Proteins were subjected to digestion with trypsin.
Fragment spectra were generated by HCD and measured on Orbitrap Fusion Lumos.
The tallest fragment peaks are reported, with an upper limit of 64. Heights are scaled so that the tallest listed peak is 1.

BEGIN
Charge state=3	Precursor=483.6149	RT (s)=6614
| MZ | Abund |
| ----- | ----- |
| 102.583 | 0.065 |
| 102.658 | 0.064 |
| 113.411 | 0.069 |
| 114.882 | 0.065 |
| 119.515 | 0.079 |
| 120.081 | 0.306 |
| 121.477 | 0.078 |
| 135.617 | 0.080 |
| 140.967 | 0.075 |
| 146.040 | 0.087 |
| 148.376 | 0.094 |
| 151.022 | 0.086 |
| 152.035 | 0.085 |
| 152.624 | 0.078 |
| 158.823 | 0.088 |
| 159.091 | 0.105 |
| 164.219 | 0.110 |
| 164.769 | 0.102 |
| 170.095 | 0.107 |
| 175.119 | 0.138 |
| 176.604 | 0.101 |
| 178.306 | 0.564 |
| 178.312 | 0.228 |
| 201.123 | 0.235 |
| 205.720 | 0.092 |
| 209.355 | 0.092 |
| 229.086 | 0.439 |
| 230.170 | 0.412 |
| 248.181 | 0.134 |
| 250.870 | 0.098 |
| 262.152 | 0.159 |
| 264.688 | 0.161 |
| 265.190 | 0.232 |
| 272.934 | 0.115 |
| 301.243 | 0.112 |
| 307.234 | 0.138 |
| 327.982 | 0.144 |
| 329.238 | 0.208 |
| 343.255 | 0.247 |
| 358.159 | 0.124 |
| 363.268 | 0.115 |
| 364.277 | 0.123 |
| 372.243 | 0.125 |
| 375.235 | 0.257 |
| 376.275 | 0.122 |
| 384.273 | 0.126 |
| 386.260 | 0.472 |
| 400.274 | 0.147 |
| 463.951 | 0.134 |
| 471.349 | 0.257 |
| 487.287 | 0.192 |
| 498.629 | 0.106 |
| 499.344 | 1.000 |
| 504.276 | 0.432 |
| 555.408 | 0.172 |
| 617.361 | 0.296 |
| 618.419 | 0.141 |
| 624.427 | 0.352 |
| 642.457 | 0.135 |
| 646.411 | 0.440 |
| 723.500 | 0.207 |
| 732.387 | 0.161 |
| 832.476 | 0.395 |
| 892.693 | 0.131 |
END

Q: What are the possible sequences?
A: {"(+229.16)-VGLFADIEISR": "very high, 99%"}

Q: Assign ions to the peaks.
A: 175.119 -> y1 | 262.152 -> y2 | 375.235 -> y3 | 504.276 -> y4 | 617.361 -> y5 | 732.387 -> y6 | 329.238 -> b1 | 386.260 -> b2 | 499.344 -> b3 | 646.411 -> b4 | 832.476 -> b6 | 301.243 -> a1 | 471.349 -> a3 | 618.419 -> a4 | 358.159 -> int DIE | 120.081 -> Imm-F | 230.170 -> tag ion

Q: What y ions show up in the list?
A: y1, y2, y3, y4, y5 and y6.